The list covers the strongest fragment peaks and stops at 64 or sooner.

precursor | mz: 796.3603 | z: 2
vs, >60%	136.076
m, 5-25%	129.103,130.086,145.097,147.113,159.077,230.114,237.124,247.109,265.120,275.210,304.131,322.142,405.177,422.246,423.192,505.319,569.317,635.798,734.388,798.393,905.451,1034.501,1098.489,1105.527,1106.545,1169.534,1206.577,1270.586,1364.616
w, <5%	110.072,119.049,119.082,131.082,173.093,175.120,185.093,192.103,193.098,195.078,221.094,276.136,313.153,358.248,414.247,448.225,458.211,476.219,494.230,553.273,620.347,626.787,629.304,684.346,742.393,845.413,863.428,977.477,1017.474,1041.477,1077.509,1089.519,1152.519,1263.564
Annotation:
ion	m/z
y1+	147.113
y2+	275.210
y3+	422.246
y4+	569.317
y5+	684.346
y6+	798.393
y8+	1041.477
y9+	1098.489
y10+	1169.534
y11+	1270.586
y11++	635.798
b2+	159.077
b3+	322.142
b4+	423.192
b5+	494.230
y1-H2O+	129.103
y1-NH3+	130.086
y3-CH4SO+	358.248
y4-CH4SO+	505.319
y5-CH4SO+	620.347
y6-CH4SO+	734.388
y7-CH4SO+	863.428
y8-CH4SO+	977.477
y9-CH4SO+	1034.501
y10-NH3+	1152.519
y11-H2O++	626.787
b3-H2O+	304.131
b4-H2O+	405.177
b5-H2O+	476.219
a2+	131.082
internal-TA-CO	145.097
internal-TA	173.093
internal-GY-CO	193.098
internal-GY	221.094
internal-TAG	230.114
internal-YT-CO	237.124
internal-YT-H2O	247.109
internal-YT	265.120
imm(Y)	136.076
Call: TGYTAGNENDFM[Oxidation]KK 99%
Monoisotopic mass: 1590.6984 Da | Mass error: +4.8 ppm | Share of listed intensity explained: 77% | Cleavages seen: 11 of 13 | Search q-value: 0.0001 | Source protein: Nitrite oxidoreductase subunit A (narG, Q1PZD8) | Observed mass: 1590.706 Da

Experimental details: Species in the dataset: Candidatus Kuenenia stuttgartensis and Candidatus Brocadia sapporoensis. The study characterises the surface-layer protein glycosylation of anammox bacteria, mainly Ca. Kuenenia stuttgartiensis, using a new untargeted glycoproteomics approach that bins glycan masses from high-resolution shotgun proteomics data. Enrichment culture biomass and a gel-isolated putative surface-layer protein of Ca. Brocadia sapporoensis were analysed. Sample details: material: enrichment culture biomass. Peptides were produced with trypsin as the protease. Tandem mass spectra were obtained on Q Exactive by means of HCD fragmentation.